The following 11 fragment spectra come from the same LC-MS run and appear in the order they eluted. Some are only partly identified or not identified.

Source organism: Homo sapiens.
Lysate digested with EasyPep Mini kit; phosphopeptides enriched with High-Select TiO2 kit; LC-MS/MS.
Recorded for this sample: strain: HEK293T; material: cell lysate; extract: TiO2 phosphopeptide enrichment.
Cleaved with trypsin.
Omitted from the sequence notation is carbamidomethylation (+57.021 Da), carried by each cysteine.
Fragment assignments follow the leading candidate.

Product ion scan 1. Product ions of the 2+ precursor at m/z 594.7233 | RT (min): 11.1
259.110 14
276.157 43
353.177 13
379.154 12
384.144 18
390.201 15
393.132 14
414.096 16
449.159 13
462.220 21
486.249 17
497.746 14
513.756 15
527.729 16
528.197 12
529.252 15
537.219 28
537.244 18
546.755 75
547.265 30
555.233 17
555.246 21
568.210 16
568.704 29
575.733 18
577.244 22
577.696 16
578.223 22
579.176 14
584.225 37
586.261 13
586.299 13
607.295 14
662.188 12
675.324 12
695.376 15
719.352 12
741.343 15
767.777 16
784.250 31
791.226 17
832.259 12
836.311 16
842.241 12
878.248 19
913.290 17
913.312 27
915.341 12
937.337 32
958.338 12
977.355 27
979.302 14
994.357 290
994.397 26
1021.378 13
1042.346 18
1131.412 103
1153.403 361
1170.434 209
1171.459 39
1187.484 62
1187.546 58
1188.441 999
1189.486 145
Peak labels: y2 (276.16); y4 (462.22); b7 (784.25); b8 (913.29); y7 (937.34); y8 (994.36); b9 (1042.35); y9 (1131.41); parent (1188.44)
Suggested sequence: GHGTY(+79.97)MGEEK
Confidence in the match: firm
Not ruled out: nothing close
Modified residues: phosphorylation on Y5; Precursor error: +0.2 ppm

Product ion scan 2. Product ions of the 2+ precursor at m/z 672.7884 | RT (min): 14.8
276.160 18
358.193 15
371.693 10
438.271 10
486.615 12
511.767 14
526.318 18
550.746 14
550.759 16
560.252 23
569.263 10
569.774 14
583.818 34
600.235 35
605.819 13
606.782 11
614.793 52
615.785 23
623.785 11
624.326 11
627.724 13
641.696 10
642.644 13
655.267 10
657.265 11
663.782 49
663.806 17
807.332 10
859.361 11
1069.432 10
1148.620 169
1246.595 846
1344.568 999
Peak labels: y2 (276.16); b9-H3PO4 2+ (550.75); parent-H2O 2+ (663.78); y6 (807.33); b8 (1069.43); parent (1344.57)
Suggested sequence: RS(+79.97)LTNS(+79.97)HLEK
Confidence in the match: tentative
Not ruled out: RSLT(+79.97)NS(+79.97)HLEK (speculative)
Same sequence; the site is what is uncertain.

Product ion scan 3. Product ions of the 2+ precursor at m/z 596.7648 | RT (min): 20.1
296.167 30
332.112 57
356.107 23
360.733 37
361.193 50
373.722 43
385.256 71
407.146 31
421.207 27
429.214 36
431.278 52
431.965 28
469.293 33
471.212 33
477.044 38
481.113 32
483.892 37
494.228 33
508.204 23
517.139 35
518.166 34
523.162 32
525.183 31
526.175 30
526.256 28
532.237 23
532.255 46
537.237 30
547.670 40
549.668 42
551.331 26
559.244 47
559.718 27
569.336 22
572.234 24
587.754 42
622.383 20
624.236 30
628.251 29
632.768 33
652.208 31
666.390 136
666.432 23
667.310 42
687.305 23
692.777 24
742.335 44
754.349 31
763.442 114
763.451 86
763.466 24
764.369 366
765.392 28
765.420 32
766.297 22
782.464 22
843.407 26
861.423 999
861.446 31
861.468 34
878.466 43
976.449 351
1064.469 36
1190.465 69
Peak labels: b3 (332.11); y3 (385.26); b5-H2O (508.20); y5-H3PO4 (569.34); parent-H2O 2+ (587.75); y6-H3PO4 (666.39); y5 (667.31); y7-H3PO4 (763.44); y6 (764.37); y7-H2O (843.41); y7 (861.42); y8-H3PO4 (878.47); y8 (976.45)
Suggested sequence: SEDPPTT(+79.97)PIR
Confidence in the match: fair
Not ruled out: SEDPPT(+79.97)TPIR (speculative)
Same sequence; the site is what is uncertain.

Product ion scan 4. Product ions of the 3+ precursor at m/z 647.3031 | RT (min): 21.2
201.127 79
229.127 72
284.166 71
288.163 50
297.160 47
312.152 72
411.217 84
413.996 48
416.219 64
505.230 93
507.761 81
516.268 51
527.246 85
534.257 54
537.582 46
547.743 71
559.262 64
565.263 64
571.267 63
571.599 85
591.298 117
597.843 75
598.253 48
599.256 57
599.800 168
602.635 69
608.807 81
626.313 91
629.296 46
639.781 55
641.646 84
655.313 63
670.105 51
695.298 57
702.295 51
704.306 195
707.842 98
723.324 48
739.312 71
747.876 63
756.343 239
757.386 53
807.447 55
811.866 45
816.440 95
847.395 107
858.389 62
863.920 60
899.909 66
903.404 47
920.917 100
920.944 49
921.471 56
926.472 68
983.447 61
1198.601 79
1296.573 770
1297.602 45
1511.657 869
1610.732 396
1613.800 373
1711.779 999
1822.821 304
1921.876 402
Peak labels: a2 (201.13); b3-H2O (312.15); y9-H3PO4 2+ (507.76); b5 (516.27); y14 3+ (537.58); y9-H2O 2+ (547.74); y15 3+ (571.27); y15 3+ isotope (571.60); y5 (591.30); y11-H3PO4 2+ (599.80); b6-H2O (626.31); y11-H2O 2+ (639.78); y12-NH3 2+ (704.31); y13 2+ (756.34); y7 (816.44); y15-H2O 2+ (847.40); y16 2+ (920.92); y8 (983.45); y11-H3PO4 (1198.60); y11 (1296.57); y13 (1511.66); y14 (1610.73); y15-H3PO4 (1613.80); y15 (1711.78); y16-H2O (1822.82)
Suggested sequence: VETVSQPSES(+79.97)PKDTIDK
Confidence in the match: firm
Not ruled out: nothing close
Modified residues: phosphorylation on S10; Precursor error: +2.6 ppm

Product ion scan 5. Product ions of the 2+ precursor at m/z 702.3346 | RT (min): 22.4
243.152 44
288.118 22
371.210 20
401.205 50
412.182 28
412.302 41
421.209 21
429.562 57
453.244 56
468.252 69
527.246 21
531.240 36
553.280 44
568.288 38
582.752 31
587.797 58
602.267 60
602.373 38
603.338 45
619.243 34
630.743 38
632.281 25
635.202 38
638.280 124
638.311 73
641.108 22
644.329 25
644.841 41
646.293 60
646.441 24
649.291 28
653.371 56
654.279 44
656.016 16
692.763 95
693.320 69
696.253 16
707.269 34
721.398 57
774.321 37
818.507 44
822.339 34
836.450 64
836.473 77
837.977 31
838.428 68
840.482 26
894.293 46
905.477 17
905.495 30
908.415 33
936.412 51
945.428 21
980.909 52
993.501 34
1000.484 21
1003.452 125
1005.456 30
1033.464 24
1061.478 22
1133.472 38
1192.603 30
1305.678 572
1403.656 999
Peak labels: y3 (371.21); b4 (401.21); y9-H3PO4 2+ (453.24); y4 (468.25); y11-H3PO4 2+ (553.28); y11 2+ (602.27); parent-H2O 2+ (693.32); y7-H2O (721.40); y8 (836.47); b9-H3PO4 (838.43); y9-H3PO4 (905.48); a9 (908.42); b9 (936.41); y9 (1003.45); b10 (1033.46); y12-H3PO4 (1192.60); parent (1403.66)
Suggested sequence: ISAES(+79.97)PTGLPSHK
Confidence in the match: good
Not ruled out: ISAESPT(+79.97)GLPSHK (speculative)
Same sequence; the site is what is uncertain.
Modified residues: phosphorylation on S5; Precursor error: +3.8 ppm

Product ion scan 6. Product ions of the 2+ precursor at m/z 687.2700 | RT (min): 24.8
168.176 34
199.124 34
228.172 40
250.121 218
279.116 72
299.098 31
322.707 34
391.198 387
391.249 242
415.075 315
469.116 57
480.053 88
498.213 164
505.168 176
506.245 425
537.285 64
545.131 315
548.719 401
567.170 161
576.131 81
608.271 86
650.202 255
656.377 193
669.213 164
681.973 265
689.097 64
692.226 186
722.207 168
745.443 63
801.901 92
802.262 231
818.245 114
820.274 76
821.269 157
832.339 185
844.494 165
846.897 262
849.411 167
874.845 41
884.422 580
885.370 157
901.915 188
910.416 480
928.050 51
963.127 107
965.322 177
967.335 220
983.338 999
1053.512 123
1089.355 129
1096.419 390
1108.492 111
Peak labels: a2 (250.12); b3 (391.20); y3 (505.17); int DAY(+79.97)D (545.13); y8 2+ (548.72); y6-H2O (802.26); y6 (820.27); y7-H2O (965.32); y7 (983.34); y8 (1096.42)
Suggested sequence: NYIYEDAY(+79.97)DK
Confidence in the match: good
Not ruled out: nothing close
Modified residues: phosphorylation on Y8; Precursor error: +2.2 ppm

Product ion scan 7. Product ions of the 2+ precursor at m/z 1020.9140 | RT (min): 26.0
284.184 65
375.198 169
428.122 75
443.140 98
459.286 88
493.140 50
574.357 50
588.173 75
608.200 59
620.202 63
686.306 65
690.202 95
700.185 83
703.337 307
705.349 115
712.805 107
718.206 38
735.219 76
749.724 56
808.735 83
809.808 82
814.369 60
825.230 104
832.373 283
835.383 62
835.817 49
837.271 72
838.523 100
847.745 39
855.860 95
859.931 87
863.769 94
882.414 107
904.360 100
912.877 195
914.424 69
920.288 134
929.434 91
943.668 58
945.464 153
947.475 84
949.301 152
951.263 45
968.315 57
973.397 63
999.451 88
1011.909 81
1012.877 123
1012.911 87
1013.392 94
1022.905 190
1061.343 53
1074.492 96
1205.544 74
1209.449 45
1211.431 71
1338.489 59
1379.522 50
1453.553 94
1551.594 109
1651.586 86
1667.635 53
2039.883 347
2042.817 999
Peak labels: y3 (375.20); b5-H2O (588.17); y6-NH3 (686.31); y6 (703.34); b6-NH3 (718.21); b6 (735.22); y7-H2O (814.37); y7 (832.37); y15-NH3 2+ (904.36); y15 2+ (912.88); y8 (945.46); b8-H2O (949.30); parent-H2O 2+ (1011.91); y9 (1074.49); y10 (1205.54); b10 (1209.45); b11 (1338.49); b13 (1551.59)
Suggested sequence: SEDCNETMEIENVDNNK
Confidence in the match: firm
Not ruled out: nothing close
Modified residues: only the fixed ones; Precursor error: +4.2 ppm

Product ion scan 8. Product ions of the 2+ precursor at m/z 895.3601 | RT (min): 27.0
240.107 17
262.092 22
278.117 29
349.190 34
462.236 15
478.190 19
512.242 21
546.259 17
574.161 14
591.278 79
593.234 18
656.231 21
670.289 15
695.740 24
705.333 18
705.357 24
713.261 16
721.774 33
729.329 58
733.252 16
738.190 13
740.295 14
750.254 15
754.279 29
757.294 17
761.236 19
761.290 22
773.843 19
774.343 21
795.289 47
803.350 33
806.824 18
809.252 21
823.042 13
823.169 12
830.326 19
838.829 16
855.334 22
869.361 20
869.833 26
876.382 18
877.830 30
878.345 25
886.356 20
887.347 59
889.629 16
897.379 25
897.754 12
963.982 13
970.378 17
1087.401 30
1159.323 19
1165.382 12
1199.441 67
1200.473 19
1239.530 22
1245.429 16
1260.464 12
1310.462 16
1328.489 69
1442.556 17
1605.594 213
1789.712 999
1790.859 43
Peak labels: y3 (349.19); b4 (462.24); b5 (591.28); y10-NH3 2+ (656.23); b6 (705.33); y11-NH3 2+ (713.26); y11 2+ (721.77); y13 2+ (838.83); parent-H2O 2+ (886.36); y7 (970.38); y9 (1199.44); b10-H2O (1260.46); y10-H2O (1310.46); y10 (1328.49); y11 (1442.56); y12 (1605.59); parent (1789.71)
Suggested sequence: LAYNENDNTY(+79.97)YAMK
Confidence in the match: fair
Not ruled out: LAYNENDNTYY(+79.97)AMK (speculative)
Same sequence; the site is what is uncertain.

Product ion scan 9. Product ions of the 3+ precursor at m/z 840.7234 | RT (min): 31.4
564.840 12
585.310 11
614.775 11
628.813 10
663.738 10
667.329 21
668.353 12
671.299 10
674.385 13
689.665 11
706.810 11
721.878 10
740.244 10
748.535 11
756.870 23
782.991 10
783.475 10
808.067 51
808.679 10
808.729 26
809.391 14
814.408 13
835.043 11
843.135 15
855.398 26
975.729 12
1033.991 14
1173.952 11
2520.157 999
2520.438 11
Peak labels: b13 2+ (756.87); parent-H3PO4 3+ (808.07); parent-NH3 3+ (835.04); y15 2+ (855.40); parent (2520.16)
Suggested sequence: (-17.03)-QSQQPMKPIS(+79.97)PVKDPVS(+79.97)PASQK
Confidence in the match: speculative
Not ruled out: (-17.03)-QSQQPMKPISPVKDPVS(+79.97)PAS(+79.97)QK (speculative); (-17.03)-QSQQPMKPIS(+79.97)PVKDPVSPAS(+79.97)QK (speculative)
Same sequence; the site is what is uncertain.

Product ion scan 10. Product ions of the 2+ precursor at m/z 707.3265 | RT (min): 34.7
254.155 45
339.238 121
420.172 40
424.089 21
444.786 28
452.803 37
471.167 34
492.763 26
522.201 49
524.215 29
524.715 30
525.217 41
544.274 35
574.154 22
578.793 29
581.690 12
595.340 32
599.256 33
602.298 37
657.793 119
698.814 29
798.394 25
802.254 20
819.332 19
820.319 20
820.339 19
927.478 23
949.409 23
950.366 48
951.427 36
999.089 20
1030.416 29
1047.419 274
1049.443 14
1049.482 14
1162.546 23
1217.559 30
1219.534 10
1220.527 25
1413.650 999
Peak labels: int QY(+79.97)V (471.17); y8 2+ (524.22); y8 2+ isotope (524.72); int SDQY(+79.97) (574.15); y4-H2O (599.26); y11 2+ (657.79); parent-NH3 2+ (698.81); y6 (819.33); y6 isotope (820.34); y7 (950.37); y8 (1047.42); parent (1413.65)
Suggested sequence: VPGLPMSDQY(+79.97)VK
Confidence in the match: good
Not ruled out: nothing close
Modified residues: phosphorylation on Y10; Precursor error: -1.9 ppm

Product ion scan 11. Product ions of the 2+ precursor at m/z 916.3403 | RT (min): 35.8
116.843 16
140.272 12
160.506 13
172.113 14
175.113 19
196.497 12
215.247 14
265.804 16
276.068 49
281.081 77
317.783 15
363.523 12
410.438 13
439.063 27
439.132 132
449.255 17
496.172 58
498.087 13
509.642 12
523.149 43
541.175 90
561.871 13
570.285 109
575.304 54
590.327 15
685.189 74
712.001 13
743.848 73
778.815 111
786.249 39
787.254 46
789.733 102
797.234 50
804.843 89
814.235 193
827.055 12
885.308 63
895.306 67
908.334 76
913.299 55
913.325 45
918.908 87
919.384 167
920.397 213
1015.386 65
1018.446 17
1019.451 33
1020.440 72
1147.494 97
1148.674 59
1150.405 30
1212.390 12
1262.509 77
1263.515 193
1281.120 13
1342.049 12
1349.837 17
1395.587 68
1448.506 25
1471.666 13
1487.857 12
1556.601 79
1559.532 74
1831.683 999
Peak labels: b2 (276.07); b3 (439.13); y5 (575.30); b5 (685.19); y12 2+ (778.82); b6 (814.24); a7 (885.31); b7-H2O (895.31); b7 (913.30); y7 (919.38); y8 (1018.45); y9 (1147.49); y10 (1262.51); y12 (1556.60); parent (1831.68)
Suggested sequence: CDYMDEVTY(+79.97)GELEK
Confidence in the match: firm
Not ruled out: nothing close
Modified residues: phosphorylation on Y9; Precursor error: -3.8 ppm